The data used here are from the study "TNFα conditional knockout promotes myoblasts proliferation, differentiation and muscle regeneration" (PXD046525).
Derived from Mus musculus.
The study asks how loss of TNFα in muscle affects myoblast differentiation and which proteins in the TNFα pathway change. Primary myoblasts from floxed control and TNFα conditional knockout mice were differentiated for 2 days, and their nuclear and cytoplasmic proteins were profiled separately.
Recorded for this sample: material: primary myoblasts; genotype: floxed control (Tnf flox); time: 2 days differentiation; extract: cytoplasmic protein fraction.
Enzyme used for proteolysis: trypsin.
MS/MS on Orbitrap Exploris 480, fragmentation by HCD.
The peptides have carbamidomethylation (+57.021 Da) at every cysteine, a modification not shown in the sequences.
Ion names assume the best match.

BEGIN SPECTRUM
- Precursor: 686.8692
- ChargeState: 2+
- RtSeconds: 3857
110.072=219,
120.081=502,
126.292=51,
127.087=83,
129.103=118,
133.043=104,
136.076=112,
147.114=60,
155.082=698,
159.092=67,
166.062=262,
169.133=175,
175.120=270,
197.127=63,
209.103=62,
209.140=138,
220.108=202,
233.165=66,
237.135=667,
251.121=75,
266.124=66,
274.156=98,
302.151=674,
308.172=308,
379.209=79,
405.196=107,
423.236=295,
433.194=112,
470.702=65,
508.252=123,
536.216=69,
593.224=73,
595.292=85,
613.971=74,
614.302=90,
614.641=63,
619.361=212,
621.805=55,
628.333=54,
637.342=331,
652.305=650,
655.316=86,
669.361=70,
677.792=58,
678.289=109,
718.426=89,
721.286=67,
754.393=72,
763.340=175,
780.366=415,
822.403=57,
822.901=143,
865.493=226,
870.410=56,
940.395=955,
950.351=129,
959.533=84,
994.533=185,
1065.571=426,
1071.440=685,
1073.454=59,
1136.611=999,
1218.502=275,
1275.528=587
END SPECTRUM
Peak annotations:
175.120,y1
619.361,y5
718.426,y6
865.493,y7
994.533,y8
1065.571,y9
1136.611,y10
637.342,y11++
237.135,b2
308.172,b3
379.209,b4
508.252,b5
655.316,b6
754.393,b7
628.333,y11-H2O++
209.140,a2
110.072,immonium H
120.081,immonium F
Potential peptides:
#1 VHAAEFVPSFLR [fairly confident, 90%]
Matched intensity: 36% | Backbone bonds with an ion: 8 of 11 | Neutral mass: 1371.724 Da | Peptide ends: one end was not made by the enzyme | Stretches of unproven order: P8-L11